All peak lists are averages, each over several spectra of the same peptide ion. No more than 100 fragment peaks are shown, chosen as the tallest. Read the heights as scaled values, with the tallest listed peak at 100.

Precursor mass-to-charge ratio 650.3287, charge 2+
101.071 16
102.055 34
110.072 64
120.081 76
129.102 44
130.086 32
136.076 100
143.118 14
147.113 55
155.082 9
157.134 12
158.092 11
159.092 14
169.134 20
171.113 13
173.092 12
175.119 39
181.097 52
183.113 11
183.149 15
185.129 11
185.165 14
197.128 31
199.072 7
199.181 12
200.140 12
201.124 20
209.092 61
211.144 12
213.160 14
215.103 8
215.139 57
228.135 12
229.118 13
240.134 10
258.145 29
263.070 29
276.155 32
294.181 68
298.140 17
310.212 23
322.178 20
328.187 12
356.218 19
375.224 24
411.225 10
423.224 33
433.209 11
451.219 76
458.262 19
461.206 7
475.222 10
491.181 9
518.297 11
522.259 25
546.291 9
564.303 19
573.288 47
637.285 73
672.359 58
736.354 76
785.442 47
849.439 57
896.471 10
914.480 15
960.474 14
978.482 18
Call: Q[-17.0265]PLELVDM[+15.9949]VEK
Confidence: 0.99
Modifications: cyclisation to pyroglutamate on Q1 and oxidation on M8
Elemental formula: C57H94N12O20S
Calculated mass: 1298.6428 Da
Backbone bonds with an ion: 9 of 10
Protein: Small ribosomal subunit protein uS9 (rpsI, P0A7X3)
Protein positions: 50-60
Species: Escherichia coli
Residues the ladder does not order: Q1-P2
Marked peaks:
y6	736.354
b4	451.219
y5	637.285
a3	294.181
b2	209.092
y6-CH4SO	672.359
y7	849.439
y1	147.113
a2	181.097
y5-CH4SO	573.288
y7-CH4SO	785.442
y1-H2O	129.102
Imm-E	102.055
a4	423.224
y1-NH3	130.086
y2	276.155
y2-H2O	258.145
internal DM[+15.9949]	263.070
y4	522.259
y3	375.224
b3	322.178
internal VE-CO	201.124
b5	564.303
y4-CH4SO	458.262
internal LEL	356.218
y8	978.482
internal PL-CO	183.149
y8-CH4SO	914.480
internal LV-CO	185.165
internal LV	213.160
y8-H2O	960.474
internal VE	229.118
internal PL	211.144
internal LVD	328.187
b4-H2O	433.209
internal LVDM[+15.9949]	475.222
y9²⁺	546.291
internal DM[+15.9949]VE	491.181
internal VD	215.103
internal VDM[+15.9949]V	461.206

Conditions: Species sampled: Escherichia coli. Frag. method: HCD.